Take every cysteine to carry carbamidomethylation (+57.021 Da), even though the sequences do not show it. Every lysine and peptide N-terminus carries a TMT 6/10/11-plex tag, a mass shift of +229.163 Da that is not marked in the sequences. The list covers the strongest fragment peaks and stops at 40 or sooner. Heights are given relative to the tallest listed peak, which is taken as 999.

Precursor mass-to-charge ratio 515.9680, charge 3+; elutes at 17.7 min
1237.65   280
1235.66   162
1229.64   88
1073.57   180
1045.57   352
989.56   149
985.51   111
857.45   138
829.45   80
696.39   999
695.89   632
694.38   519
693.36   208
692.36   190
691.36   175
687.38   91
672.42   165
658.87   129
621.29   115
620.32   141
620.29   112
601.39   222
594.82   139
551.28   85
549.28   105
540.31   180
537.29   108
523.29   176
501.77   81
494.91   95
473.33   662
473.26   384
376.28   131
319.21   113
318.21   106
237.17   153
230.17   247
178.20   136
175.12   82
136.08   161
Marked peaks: 376.28 is y1 +K, 473.33 is y2 +P, 237.17 is y2(2+), 601.39 is y4 +GA, 672.42 is y5 +A, 989.56 is y8 +PGY, 473.26 is b7(2+), 501.77 is b8(2+) +G, 1073.57 is b9 +A, 537.29 is b9(2+), 540.31 is b3-NH3, 694.38 is b5-NH3, 857.45 is b6-NH3, 985.51 is b8-NH3, 1045.57 is a9, 136.08 is Y immonium, 230.17 is tag ion
Proposed peptides:
  GNRPGYAGAPK: 99%
PTMs: only the fixed ones; Molecular formula: C63[13C]8H114N18[15N]2O18; Error: -0.5 ppm; Backbone bonds with an ion: 6 of 10; Observed mass: 1544.882 Da

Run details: The specimen is from Mus musculus. Sample conditions: run type: fraction series; material: liver; genotype: Hlcs floxed; time: 24 h fasted; tmt mix: eGFP-injected control and iCre-injected Hlcs liver knockout; fraction: 2. Enzymatic digestion was performed using trypsin. Spectra were acquired by HCD fragmentation; the instrument was Orbitrap Fusion Lumos.